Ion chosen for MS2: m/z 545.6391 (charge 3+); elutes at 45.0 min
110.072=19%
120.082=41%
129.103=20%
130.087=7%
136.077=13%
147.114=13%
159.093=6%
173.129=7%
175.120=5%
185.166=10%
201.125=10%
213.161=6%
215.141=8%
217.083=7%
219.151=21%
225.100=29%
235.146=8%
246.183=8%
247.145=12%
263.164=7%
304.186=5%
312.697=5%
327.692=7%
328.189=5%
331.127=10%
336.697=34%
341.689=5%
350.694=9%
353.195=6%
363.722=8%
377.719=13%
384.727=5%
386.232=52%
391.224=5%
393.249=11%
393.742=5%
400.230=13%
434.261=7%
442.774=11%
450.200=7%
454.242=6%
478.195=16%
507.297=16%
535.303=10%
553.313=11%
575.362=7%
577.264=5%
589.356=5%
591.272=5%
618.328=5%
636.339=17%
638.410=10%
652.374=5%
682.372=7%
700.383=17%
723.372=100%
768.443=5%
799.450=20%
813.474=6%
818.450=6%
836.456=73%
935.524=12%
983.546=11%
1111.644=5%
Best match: SHKTVFVLSENFVK
P(correct): 0.99
Other possibilities: none
Mods: none
Formula: C76H119N19O21
Precursor error: +7.7 ppm
Explained intensity: 68%
Bond coverage: 12 of 13
From protein: Toll-like receptor 2 (TLR2, O60603)
Position in protein: 696-709
Species: Homo sapiens
Residues whose order the peaks leave open: S1-H2
Fragment matches: 147.114 y1; 246.183 y2; 393.249 y3; 507.297 y4; 636.339 y5; 723.372 y6; 836.456 y7; 935.524 y8; 225.100 b2; 353.195 b3; 454.242 b4; 553.313 b5; 700.383 b6; 350.694 b6^2+; 799.450 b7; 400.230 b7^2+; 129.103 y1-H2O; 130.087 y1-NH3; 618.328 y5-H2O; 818.450 y7-H2O; 535.303 b5-H2O; 682.372 b6-H2O; 341.689 b6-H2O^2+; 391.224 b7-H2O^2+; 173.129 int TV-CO; 185.166 int VL-CO; 201.125 int TV; 213.161 int VL; 217.083 int SE; 219.151 int VF-CO; 247.145 int VF; 331.127 int SEN; 478.195 int SENF; 110.072 Imm-H; 120.082 Imm-F

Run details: organism=Homo sapiens. The proteins had been digested by trypsin. Fragmentation was carried out by HCD.